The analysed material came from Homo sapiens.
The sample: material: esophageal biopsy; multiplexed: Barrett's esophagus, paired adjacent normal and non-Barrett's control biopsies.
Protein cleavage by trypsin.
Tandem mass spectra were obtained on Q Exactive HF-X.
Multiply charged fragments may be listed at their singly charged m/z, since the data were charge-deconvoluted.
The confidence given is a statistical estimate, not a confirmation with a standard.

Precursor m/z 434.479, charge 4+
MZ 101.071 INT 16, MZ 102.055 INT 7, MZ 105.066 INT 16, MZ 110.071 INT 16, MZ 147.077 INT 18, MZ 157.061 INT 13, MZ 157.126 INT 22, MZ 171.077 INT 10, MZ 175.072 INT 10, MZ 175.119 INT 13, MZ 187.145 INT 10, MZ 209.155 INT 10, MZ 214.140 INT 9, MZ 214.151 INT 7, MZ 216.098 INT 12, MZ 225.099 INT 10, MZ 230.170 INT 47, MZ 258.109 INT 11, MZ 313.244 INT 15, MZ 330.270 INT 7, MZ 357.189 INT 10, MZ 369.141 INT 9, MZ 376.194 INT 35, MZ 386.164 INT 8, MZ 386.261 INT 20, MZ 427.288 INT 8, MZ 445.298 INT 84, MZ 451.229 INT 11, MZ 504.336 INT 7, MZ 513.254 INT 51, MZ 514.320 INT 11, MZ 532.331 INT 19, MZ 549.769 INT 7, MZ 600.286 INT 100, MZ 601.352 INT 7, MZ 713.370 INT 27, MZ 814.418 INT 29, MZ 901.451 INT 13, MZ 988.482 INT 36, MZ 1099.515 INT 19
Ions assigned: {"101.071": "immonium Q", "110.071": "immonium H", "147.077": "internal SS-CO", "157.061": "internal SS-H2O", "175.072": "internal SS", "175.119": "y1", "216.098": "internal SQ", "225.099": "internal SH", "230.170": "whole tag", "357.189": "y6 2+", "376.194": "y3", "427.288": "b2-H2O", "445.298": "b2", "451.229": "y8 2+", "504.336": "a3", "513.254": "y4", "514.320": "b3-H2O", "532.331": "b3", "549.769": "y10-H2O 2+", "600.286": "y5", "601.352": "b4-H2O", "713.370": "y6", "814.418": "y7", "901.451": "y8", "988.482": "y9", "1099.515": "y10-NH3"}
Proposed sequence: SK[TMT6plex]SSQSSTLSHSNR (0.99)
Modified residues: a TMT 6/10/11-plex tag on K2
Monoisotopic mass: 1733.8859 Da
Matched intensity: 80%
Bond coverage: 10 of 13
Protein match: Plakophilin-1 (PKP1, Q13835)
Residues: 54-67
Species: Homo sapiens
Precursor neutral mass: 1733.887 Da